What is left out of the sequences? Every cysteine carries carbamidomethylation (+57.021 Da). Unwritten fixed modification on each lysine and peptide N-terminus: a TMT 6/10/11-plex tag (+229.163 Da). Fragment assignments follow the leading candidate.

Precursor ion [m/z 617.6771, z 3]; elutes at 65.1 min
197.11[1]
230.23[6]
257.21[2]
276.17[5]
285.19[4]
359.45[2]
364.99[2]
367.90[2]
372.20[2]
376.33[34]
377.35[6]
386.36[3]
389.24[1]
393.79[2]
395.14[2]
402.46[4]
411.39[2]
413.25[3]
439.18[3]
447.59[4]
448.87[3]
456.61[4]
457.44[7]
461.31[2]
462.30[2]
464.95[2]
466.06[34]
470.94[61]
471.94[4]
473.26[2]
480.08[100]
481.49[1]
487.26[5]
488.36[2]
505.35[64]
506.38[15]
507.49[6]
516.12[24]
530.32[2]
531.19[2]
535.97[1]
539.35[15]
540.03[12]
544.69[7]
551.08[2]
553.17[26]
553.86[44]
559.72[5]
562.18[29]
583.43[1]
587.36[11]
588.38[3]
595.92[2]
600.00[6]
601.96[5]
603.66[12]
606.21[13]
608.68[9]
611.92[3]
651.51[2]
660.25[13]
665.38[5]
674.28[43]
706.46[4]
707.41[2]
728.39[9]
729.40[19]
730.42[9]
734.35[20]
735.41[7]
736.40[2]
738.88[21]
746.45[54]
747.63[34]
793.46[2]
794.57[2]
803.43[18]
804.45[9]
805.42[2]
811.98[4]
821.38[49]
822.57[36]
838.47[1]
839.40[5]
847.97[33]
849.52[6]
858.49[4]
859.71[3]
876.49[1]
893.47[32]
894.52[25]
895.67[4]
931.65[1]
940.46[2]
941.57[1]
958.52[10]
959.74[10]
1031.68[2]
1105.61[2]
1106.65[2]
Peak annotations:
- 376.33: y1+
- 505.35: y2+
- 746.45: y4+
- 893.47: y5+
- 516.12: y6++
- 386.36: b2+
- 473.26: b3+
- 587.36: b4+
- 734.35: b5+
- 821.38: b6+
- 411.39: b6++
- 958.52: b7+
- 480.08: b7++
- 553.17: b8++
- 674.28: b10++
- 738.88: b11++
- 487.26: y2-H2O+
- 728.39: y4-H2O+
- 803.43: b6-H2O+
- 470.94: b7-H2O++
- 729.40: y4-NH3+ or b11-H2O++
- 377.35: y1+ iso1
- 488.36: y2-H2O+ iso1
- 506.38: y2+ iso1
- 588.38: b4+ iso1
- 735.41: b5+ iso1
- 747.63: y4+ iso1
- 804.45: b6-H2O+ iso1
Proposed peptide: GVSNFSHFQIEK - firm, 99%
Theoretical neutral mass: 1850.0092 Da
Share of listed intensity explained: 60%
Bonds covered: 9 of 11
From protein: Aldo-keto reductase family 1 member B10 (AKR1B10, O60218)
Position in protein: 158-169
Protein's organism: Homo sapiens
Precursor neutral mass: 1850.009 Da
Peptide ends: one end was not made by the enzyme
Order not fixed by the main ion series: G1-V2, Q9-I10

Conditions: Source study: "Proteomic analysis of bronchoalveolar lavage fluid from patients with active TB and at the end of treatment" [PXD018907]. The biological source of the sample is Homo sapiens. Sample details: material: bronchoalveolar lavage fluid supernatant; mixed groups: active TB pretreatment and end of treatment in one TMT set; extract: albumin and IgG depleted, C18 StageTip fractionated peptides; fraction: fraction 7. The sample was digested using trypsin. Mass spectrometer: Orbitrap Fusion Lumos. Fragmentation method: CID. Low-resolution MS/MS; allow 0.5 m/z on fragment masses.